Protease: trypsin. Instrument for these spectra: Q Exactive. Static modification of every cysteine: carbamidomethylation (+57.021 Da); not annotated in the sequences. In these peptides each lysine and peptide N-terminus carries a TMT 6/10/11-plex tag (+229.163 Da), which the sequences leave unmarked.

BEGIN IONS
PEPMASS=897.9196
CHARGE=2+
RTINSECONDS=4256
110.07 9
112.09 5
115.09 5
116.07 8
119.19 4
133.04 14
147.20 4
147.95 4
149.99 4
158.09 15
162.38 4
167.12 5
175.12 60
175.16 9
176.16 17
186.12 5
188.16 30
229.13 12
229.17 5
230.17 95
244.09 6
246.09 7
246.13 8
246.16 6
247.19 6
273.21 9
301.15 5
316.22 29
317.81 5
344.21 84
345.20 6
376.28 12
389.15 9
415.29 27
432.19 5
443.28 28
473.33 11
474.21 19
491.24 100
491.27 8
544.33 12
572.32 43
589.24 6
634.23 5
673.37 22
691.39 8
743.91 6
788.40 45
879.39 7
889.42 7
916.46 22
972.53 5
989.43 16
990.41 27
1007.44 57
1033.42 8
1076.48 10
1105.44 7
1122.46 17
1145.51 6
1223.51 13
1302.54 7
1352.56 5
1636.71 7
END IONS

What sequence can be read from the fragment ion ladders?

The precursor ion at m/z 897.9196 carries charge 2+, so its neutral mass is 1793.825 Da.

y series, C-terminal residue first, counted from water plus a proton (19.018):
y1 175.12: +156.10 = R
y2 246.16: +71.04 = A
y4 491.24: +245.08 = a gap (could be M + N, in either order)
y? 879.39: +388.15 = an unread stretch
y? 1007.44: +128.05 = Q
y? 1122.46: +115.02 = a mass that would fit D
y? 1223.51: +101.05 = T
y? 1352.56: +129.05 = E
Subtract the last y ion from the whole peptide (MH+): 442.27 = a gap (could be G + R, or N + V, after taking off the terminal +229.16, in either order)

Reading from the N-terminal end, the b series starts at a proton (1.007):
b1 344.21: +343.20 = N with the terminal +229.16
b2 443.28: +99.07 = V
b3 572.32: +129.04 = E
b4 673.37: +101.05 = T
b5 788.40: +115.03 = a mass that would fit D
b6 916.46: +128.06 = Q
b7 1076.48: +160.02 = C(+57.02)

The complement of y 491.24 lies 228.12 from b 1076.48: a gap (could be D + L/I, or E + V, in either order)

What the steps support is NVET(115.03 Da)QC(228.12 Da)(245.08 Da)AR; they leave the rest open.

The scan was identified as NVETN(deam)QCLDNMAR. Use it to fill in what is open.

N(deam) weighs 115.027, for the gap of 115.03.
LD weighs 228.111, for the gap of 228.12.
NM weighs 245.083, for the gap of 245.08.
Calculated mass 1793.824 Da; observed 1793.825 Da.

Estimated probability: 0.99
Fragment matches: 112.09 immonium R-NH3, 133.04 immonium C(cam), 158.09 y1-NH3, 175.12 y1, 229.13 y2-NH3, 230.17 intact tag, 244.09 int. N(deam)Q, 246.09 int. NM, 246.16 y2, 316.22 a1, 344.21 b1, 389.15 int. CLD, 415.29 a2, 443.28 b2, 474.21 y4-NH3, 491.24 y4, 544.33 a3, 572.32 b3, 589.24 y5-NH3, 673.37 b4, 788.40 b5, 879.39 y7, 916.46 b6, 989.43 y8-H2O, 990.41 y8-NH3, 1007.44 y8, 1076.48 b7, 1105.44 y9-NH3, 1122.46 y9, 1223.51 y10, 1352.56 y11